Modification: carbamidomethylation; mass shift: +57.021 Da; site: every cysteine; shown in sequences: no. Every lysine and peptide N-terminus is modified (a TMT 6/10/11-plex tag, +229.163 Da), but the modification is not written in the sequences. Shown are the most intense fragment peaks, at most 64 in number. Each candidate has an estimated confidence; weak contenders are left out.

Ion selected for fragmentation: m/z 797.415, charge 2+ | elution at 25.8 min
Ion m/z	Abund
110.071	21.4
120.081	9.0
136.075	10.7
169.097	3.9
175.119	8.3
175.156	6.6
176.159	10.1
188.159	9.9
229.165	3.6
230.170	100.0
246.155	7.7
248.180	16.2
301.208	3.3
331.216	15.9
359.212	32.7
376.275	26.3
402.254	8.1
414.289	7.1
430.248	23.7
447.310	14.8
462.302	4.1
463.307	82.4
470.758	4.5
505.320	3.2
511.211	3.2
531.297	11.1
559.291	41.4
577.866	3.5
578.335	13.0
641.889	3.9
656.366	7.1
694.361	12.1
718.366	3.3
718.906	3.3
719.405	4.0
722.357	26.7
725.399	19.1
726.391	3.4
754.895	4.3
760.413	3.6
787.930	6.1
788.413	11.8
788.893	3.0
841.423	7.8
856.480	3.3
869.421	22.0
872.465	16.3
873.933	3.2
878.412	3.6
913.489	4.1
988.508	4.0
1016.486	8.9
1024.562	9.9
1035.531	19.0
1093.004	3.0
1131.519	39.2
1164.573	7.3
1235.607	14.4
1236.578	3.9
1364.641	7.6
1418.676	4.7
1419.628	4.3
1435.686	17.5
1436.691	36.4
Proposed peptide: EAEYFFDSK
Probability correct: 99%
Modifications: only the fixed ones
Matched intensity: 68%
Source protein: Terminal uridylyl transferase 4 (ZCCHC11, A0A8V1A0M0)
Position in protein: 1237-1245
Neutral mass: 1592.815 Da
Order not fixed by the main ion series: none
Fragment annotation: 120.081 [imm. F], 136.075 [imm. Y], 230.170 [tag ion], 331.216 [a1], 359.212 [b1], 376.275 [y1], 402.254 [a2], 430.248 [b2], 463.307 [y2], 531.297 [a3], 559.291 [b3], 578.335 [y3], 694.361 [a4], 722.357 [b4], 725.399 [y4], 788.413 [prec-H2O++], 788.893 [prec-NH3++], 841.423 [a5], 869.421 [b5], 872.465 [y5], 1016.486 [b6], 1035.531 [y6], 1131.519 [b7], 1164.573 [y7], 1235.607 [y8]

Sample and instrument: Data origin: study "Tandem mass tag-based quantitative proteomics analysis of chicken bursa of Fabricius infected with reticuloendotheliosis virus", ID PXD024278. Sample origin: Gallus gallus. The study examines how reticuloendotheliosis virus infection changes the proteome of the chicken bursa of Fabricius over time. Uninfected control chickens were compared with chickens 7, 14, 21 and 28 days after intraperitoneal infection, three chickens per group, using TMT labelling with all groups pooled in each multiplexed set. The protease used was trypsin. Acquired on Q Exactive Plus with HCD.